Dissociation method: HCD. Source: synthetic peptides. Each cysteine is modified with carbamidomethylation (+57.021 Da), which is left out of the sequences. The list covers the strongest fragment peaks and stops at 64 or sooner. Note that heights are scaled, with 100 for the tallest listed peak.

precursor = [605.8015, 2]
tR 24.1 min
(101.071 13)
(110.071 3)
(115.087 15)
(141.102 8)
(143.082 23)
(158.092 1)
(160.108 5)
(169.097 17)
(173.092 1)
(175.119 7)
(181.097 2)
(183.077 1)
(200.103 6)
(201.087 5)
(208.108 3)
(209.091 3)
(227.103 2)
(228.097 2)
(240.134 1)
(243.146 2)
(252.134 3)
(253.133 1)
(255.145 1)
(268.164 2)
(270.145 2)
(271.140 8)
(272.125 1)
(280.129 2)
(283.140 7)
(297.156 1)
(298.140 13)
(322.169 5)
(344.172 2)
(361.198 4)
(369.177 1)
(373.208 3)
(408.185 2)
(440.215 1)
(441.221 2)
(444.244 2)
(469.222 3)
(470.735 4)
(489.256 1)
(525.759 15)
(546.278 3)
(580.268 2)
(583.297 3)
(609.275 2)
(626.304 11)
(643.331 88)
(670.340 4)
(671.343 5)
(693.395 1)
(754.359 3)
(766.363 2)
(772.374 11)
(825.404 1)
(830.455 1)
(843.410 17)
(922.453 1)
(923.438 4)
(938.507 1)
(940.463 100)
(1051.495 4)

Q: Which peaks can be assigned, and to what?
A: y1+ +R 175.119; y2+ +W 361.198; y3+ +Q 489.256; y4+ +G 546.278; y5+ +P 643.331; y5++ 322.169; y6+ +E 772.374; y7+ +A 843.410; y8+ +P 940.463; y8++ 470.735; b2+ +AA 143.082; b3+ +Q 271.140; y1-NH3+ 158.092; y2-NH3+ 344.172; y5-NH3+ 626.304; y6-H2O+ 754.359; y7-H2O+ 825.404; y8-H2O+ 922.453; y8-NH3+ 923.438; y9-NH3+ 1051.495; y9-H2O++ 525.759; b3-H2O+ 253.133; a2+ 115.087; a3+ 243.146; int. PA-CO 141.102; int. PA 169.097; int. AE-CO 173.092; int. AE-H2O 183.077; int. AQ 200.103; int. AE 201.087; int. EP-H2O 209.091; int. EP 227.103; int. PAE-H2O 280.129; int. PGQ 283.140; int. AQP 297.156; int. PAE 298.140; int. PGQW 469.222; int. PAEPGQ 580.268; immonium Q 101.071

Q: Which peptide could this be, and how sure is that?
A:
1. AAQPAEPGQWR	firm

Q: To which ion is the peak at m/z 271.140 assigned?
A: The peak at m/z 271.140 is the ion b3+, which here means the first 3 residues (AAQ), charge 1+.

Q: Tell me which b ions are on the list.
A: b2 and b3.